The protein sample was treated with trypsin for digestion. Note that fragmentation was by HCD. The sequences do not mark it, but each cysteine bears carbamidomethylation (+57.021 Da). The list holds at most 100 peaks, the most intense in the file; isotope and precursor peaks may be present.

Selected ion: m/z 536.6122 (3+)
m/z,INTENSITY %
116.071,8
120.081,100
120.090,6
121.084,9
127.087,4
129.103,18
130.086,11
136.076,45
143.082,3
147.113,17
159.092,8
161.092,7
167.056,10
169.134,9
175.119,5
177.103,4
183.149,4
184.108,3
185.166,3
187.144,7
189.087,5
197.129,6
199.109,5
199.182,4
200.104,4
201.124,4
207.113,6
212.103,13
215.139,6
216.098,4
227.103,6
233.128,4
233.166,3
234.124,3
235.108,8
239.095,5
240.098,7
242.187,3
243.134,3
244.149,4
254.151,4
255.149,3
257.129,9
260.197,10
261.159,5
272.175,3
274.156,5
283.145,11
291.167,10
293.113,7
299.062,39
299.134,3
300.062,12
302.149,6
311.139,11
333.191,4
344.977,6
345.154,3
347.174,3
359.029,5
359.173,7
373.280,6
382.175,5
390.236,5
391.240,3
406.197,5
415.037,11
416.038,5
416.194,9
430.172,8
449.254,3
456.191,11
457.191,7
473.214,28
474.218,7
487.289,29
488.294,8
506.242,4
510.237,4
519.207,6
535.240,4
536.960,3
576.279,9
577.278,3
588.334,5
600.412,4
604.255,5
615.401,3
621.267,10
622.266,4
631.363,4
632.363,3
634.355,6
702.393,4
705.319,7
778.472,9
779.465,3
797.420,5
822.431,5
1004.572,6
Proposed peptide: [Delta:H(2)C(2)]-QFNGMPEYELLIK
Assignment confidence: 0.90
Lower-ranked matches: -
Calculated monoisotopic mass: 1606.8065 Da
Intensity explained: 41%
Bonds covered: 8 of 12
Observed mass: 1606.815 Da
Stretches of unproven order: Q1-F2, P6-E7, Y8-L10
Peak assignments:
120.081,imm(F)
136.076,imm(Y)
473.214,b4+
129.103,y1-H2O+
147.113,y1+
130.086,y1-NH3+
456.191,b4-NH3+
260.197,y2+
778.472,y6+
416.194,b3+
121.084,imm(F) isotope
187.144,y3++
474.218,b4+ isotope
457.191,b4-NH3+ isotope
519.207,internal-PEYE
373.280,y3+
302.149,b2+
1004.572,y8+
406.197,internal-YEL
274.156,a2+
604.255,b5+
535.240,internal-EYEL
127.087,a1+
242.187,y2-H2O+